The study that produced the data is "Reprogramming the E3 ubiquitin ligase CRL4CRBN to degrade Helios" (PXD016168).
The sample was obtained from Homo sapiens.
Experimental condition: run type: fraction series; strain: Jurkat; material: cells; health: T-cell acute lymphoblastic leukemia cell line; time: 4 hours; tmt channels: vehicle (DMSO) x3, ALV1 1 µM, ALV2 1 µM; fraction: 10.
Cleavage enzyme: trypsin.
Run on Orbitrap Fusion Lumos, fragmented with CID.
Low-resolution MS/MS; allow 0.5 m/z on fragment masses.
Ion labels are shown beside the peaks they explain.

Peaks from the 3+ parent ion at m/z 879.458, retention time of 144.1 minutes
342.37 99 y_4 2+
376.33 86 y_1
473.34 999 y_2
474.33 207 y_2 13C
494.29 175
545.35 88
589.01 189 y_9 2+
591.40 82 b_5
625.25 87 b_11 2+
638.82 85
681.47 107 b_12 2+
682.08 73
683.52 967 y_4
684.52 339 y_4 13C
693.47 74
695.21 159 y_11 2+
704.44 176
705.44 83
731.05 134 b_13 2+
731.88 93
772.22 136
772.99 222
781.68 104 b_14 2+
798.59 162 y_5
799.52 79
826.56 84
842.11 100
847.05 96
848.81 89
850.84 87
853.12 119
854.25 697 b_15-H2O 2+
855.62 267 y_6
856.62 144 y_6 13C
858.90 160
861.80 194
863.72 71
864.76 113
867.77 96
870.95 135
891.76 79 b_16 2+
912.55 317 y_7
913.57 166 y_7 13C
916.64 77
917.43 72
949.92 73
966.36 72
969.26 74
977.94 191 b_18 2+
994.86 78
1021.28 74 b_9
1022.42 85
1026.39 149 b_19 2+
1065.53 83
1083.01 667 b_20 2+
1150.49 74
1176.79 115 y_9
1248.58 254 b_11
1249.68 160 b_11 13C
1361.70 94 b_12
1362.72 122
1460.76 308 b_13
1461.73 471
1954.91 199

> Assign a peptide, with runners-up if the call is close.
YTPTQQGNMQVLVTYGGDPIPK[TMT6plex], probability 0.99